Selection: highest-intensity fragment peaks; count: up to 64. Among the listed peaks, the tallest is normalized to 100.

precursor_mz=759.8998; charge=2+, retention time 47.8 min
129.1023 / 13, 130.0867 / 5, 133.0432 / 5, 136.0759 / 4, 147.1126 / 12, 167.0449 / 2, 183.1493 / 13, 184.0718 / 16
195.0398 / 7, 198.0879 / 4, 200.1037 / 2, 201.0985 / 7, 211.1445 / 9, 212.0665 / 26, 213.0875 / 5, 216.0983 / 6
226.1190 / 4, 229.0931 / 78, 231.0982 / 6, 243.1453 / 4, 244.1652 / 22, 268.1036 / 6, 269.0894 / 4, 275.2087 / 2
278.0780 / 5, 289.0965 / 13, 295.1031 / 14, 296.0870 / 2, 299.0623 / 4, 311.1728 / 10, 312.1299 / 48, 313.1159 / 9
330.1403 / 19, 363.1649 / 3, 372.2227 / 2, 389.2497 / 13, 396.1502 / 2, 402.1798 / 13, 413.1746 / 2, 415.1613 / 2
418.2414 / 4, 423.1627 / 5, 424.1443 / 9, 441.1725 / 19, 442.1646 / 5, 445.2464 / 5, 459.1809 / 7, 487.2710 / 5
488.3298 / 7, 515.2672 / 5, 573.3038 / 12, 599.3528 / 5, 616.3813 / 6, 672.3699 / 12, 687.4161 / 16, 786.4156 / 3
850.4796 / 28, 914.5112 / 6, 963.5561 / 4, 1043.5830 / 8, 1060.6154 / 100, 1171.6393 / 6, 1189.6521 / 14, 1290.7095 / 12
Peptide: NNTEPIYAQVNKK (0.99)
Precursor mass error: +0.8 ppm; Share of listed intensity explained: 75%; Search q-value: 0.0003; Species: Helicobacter pylori; Measured neutral mass: 1517.785 Da; Order not fixed by the main ion series: Q9-V10
Ion assignments: 129.1023 [y1-18], 130.0867 [y1-17], 136.0759 [Imm-Y], 147.1126 [y1], 183.1493 [internal-PI-28], 198.0879 [internal-NT-18], 200.1037 [internal-AQ], 201.0985 [a2], 211.1445 [internal-PI], 212.0665 [b2-17], 213.0875 [internal-TE-18], 216.0983 [internal-NT], 229.0931 [b2], 231.0982 [internal-TE], 243.1453 [internal-NK], 275.2087 [y2], 312.1299 [b3-18], 313.1159 [b3-17], 330.1403 [b3], 363.1649 [internal-YAQ], 372.2227 [y3-17], 389.2497 [y3], 441.1725 [b4-18], 445.2464 [internal-PIYA], 459.1809 [b4], 573.3038 [internal-PIYAQ], 599.3528 [y5-17], 616.3813 [y5], 672.3699 [internal-PIYAQV], 687.4161 [y6], 850.4796 [y7], 963.5561 [y8], 1043.5830 [y9-17], 1060.6154 [y9], 1171.6393 [y10-18], 1189.6521 [y10], 1290.7095 [y11]

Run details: Conditions of this sample: organism: Helicobacter pylori. Peptides were produced with trypsin as the protease.